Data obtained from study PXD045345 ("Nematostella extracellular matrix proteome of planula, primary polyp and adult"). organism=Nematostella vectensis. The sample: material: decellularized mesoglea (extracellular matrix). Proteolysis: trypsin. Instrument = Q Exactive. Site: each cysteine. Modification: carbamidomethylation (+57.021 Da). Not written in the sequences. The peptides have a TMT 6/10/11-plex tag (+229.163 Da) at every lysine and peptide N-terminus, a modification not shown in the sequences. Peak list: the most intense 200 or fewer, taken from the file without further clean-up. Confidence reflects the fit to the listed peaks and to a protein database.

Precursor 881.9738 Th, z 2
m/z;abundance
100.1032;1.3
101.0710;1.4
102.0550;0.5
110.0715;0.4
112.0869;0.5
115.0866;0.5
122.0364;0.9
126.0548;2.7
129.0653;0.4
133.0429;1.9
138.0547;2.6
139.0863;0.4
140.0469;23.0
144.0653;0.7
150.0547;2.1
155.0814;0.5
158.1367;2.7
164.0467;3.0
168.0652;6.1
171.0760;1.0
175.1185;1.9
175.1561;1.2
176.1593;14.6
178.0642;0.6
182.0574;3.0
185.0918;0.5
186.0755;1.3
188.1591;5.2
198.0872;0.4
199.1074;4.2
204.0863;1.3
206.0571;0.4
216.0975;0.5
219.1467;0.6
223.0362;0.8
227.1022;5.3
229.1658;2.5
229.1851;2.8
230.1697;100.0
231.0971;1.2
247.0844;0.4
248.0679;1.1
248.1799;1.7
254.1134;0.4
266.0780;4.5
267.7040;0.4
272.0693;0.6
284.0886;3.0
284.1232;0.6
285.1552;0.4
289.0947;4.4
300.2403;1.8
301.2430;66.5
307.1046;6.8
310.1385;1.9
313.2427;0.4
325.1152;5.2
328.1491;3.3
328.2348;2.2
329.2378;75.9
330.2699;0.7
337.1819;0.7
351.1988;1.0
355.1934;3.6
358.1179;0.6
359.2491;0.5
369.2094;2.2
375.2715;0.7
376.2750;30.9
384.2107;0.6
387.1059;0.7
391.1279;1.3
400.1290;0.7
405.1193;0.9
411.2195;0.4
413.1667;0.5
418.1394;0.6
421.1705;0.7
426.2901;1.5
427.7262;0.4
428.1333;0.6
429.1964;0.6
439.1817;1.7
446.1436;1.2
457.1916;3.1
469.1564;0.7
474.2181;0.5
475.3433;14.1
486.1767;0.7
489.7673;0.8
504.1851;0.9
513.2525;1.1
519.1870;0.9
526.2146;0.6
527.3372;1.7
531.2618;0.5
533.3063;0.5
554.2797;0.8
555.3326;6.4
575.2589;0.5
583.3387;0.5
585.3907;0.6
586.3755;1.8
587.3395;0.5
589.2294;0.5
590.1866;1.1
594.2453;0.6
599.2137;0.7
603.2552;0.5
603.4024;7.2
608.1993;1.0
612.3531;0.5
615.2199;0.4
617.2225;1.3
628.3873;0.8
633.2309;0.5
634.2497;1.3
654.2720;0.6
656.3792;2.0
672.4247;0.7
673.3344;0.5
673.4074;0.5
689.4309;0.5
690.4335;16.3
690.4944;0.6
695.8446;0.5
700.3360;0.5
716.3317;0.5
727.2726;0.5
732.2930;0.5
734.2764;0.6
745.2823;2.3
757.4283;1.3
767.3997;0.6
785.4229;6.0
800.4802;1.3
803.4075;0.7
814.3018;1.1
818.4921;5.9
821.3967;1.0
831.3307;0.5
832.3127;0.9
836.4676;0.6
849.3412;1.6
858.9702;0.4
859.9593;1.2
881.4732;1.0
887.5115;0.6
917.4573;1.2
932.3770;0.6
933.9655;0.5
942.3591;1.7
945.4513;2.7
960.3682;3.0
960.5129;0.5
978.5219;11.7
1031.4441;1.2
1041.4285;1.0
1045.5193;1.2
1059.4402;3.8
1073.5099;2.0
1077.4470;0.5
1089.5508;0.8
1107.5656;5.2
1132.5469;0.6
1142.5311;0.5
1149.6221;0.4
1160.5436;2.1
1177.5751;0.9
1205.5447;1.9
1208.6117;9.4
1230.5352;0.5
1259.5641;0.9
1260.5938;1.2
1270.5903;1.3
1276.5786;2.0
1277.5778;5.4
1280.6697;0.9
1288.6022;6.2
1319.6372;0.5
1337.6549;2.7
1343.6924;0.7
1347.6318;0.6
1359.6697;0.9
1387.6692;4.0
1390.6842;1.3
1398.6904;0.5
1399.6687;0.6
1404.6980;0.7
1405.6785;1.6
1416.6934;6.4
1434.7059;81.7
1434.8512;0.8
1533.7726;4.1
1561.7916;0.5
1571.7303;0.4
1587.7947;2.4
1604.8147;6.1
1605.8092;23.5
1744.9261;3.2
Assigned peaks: 230.17 (cleaved tag); 1434.71 (y10+); 329.24 (b1+); 301.24 (a1+); 376.28 (y1+); 690.43 (y4+); 475.34 (y2+); 978.52 (y6+); 1208.61 (y8+); 603.40 (y3+); 1416.69 (y10-H2O+); 555.33 (b3+); 1288.60 (b9+); 785.42 (b5+); 818.49 (y5+); 227.10 (internal-PE); 1107.57 (y7+); 289.09 (internal-CQ); 199.11 (internal-PE-CO); 1387.67 (b10+); 328.15 (internal-PET); 457.19 (internal-PETE); 1337.65 (y9+); 945.45 (b6+); 745.28 (internal-PETECQ); 1160.54 (b8+); 1073.51 (b7+); 656.38 (b4+); 133.04 (Imm-C(cam)); 310.14 (internal-PET-H2O); 586.38 (y3-NH3+); 527.34 (a3+); 426.29 (b2+); 101.07 (Imm-Q); 757.43 (a5+); 800.48 (y5-H2O+); 391.13 (internal-TEC); 617.22 (internal-PETEC); 1270.59 (b9-H2O+); 231.10 (internal-ET); 917.46 (a6+); 1045.52 (a7+); 504.19 (internal-CQSQ); 1359.67 (a10+); 519.19 (internal-TECQ); 1089.55 (y7-H2O+); 628.39 (a4+); 489.77 (y6++); 672.42 (y4-H2O+); 400.13 (internal-ECQ-H2O); 585.39 (y3-H2O+); 1132.55 (a8+); 418.14 (internal-ECQ); 1142.53 (b8-H2O+); 359.25 (y1-NH3+); 102.06 (Imm-E); 1319.64 (y9-H2O+); 673.41 (y4-NH3+); 216.10 (internal-QS); 960.51 (y6-H2O+); 198.09 (internal-QS-H2O)
Putative peptide: VPETECQSQVK, 99%
PTMs: only the fixed ones | Formula: C69[13C]8H129N17[15N]2O25S | Calculated mass: 1761.9337 Da | Precursor error: -0.4 ppm | Share of listed intensity explained: 69% | Source protein: Thyroglobulin type-1 domain-containing protein (NEMVEDRAFT_v1g107325, A7S7B5) | Position in protein: 70-80 | Organism: Nematostella vectensis | Precursor neutral mass: 1761.933 Da | Cleavage: one end was not made by the enzyme | Order not shown by the fragments: none